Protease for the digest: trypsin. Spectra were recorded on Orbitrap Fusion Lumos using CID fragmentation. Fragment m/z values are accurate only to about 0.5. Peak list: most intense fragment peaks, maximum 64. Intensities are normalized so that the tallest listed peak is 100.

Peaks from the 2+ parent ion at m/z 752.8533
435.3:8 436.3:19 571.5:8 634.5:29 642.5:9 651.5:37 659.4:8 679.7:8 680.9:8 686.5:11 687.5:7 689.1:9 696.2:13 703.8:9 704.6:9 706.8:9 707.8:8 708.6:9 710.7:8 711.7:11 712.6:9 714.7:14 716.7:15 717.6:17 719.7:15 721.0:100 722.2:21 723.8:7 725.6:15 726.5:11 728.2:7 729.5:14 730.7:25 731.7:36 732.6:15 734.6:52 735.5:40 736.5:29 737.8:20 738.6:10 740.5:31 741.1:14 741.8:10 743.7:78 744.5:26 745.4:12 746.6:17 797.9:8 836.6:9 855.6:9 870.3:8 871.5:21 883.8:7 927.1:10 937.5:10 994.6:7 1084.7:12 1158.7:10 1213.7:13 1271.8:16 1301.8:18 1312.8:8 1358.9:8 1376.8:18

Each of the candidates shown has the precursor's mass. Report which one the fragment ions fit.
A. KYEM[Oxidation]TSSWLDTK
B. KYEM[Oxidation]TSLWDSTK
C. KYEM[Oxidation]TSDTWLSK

C, that is, KYEM[Oxidation]TSDTWLSK.

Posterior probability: 0.99
Fragment matches: p-H2O^2 743.7 | b5-H2O 651.5 | y5 634.5 | b7 871.5 | y11 1376.8 | b10 1271.8 | y10 1213.7 | y9 1084.7 | b9 1158.7 | y8 937.5 | y11^2 689.1 | y7 836.6